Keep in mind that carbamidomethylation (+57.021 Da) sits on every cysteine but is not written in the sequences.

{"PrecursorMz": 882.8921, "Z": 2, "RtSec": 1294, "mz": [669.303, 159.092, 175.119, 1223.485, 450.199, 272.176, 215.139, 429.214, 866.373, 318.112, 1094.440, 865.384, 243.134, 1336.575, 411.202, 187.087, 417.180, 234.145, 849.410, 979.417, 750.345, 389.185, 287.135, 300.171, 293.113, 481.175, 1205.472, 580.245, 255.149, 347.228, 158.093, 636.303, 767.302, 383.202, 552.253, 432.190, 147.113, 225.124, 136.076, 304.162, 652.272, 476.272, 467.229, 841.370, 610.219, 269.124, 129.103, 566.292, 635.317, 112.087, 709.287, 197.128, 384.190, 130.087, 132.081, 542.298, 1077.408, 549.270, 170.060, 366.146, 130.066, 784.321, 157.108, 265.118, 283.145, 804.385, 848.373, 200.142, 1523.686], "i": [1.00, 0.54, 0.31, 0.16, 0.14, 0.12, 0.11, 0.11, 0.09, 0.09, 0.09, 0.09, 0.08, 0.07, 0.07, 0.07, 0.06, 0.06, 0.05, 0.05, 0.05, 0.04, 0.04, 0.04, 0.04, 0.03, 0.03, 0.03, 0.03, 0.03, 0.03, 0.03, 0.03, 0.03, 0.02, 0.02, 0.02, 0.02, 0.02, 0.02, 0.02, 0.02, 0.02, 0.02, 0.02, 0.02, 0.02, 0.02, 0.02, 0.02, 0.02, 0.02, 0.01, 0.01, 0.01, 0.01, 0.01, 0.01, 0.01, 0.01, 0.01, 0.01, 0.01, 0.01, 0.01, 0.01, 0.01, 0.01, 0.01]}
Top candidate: ELWIEDNDNCELSK
Probability correct: 99%
Modified residues: only the fixed ones; Molecular formula: C74H113N19O29S; Precursor mass error: +1.4 ppm; Share of listed intensity explained: 36%; Taxon: Saccharomyces cerevisiae; Observed mass: 1763.770 Da
Ion assignments: 147.113 is y1+; 234.145 is y2+; 347.228 is y3+; 476.272 is y4+; 636.303 is y5+; 750.345 is y6+; 979.417 is y8+; 1094.440 is y9+; 1223.485 is y10+; 1336.575 is y11+; 243.134 is b2+; 429.214 is b3+; 542.298 is b4+; 129.103 is y1-H2O+; 130.087 is y1-NH3+; 1077.408 is y9-NH3+; 1205.472 is y10-H2O+; 225.124 is b2-H2O+; 411.202 is b3-H2O+; 215.139 is a2+; 159.092 is W immonium

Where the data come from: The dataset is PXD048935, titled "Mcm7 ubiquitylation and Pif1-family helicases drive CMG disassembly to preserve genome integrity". Source species: Saccharomyces cerevisiae. Recorded for this sample: strain: W303 background; material: cell extract immunoprecipitate; time: mid S-phase; extract: IgG immunoprecipitation, gel lane cut into 40 slices. The proteins had been digested by trypsin. What were the spectra measured on? Orbitrap Exploris 480.